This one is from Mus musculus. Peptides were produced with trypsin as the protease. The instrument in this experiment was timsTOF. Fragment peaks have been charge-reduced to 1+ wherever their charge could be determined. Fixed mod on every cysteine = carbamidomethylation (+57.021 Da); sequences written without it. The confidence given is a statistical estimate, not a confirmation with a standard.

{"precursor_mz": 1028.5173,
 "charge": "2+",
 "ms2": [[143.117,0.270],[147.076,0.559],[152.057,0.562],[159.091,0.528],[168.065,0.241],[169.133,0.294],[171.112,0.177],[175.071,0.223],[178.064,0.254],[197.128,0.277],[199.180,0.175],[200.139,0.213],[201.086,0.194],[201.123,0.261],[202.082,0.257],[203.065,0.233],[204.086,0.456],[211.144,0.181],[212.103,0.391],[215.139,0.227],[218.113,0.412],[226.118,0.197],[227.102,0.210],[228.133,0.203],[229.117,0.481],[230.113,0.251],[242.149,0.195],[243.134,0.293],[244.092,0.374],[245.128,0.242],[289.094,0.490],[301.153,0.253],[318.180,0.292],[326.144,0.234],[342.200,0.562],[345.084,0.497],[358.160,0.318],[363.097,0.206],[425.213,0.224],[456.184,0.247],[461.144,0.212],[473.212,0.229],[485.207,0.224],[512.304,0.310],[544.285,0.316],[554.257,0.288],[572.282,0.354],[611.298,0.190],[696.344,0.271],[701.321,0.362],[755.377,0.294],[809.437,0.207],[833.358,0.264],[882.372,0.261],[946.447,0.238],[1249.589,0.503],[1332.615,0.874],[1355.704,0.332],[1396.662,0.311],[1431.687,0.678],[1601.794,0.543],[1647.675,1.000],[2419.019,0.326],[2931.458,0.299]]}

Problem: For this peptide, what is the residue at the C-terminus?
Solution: L/I, that is, leucine or isoleucine.

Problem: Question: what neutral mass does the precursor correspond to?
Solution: By the relation M = (m/z − 1.00728) × 2, M is 2055.020 Da.

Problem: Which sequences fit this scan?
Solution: FPNNVEPVTNHFITQWL [0.99]

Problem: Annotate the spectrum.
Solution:
Imm-W 159.09
b11 1249.59
b6 701.32
b5 572.28
y11 1355.70
a5 544.29
b12 1396.66
b13^2 755.38
y2 318.18
b4-NH3 456.18
b2 245.13
b4 473.21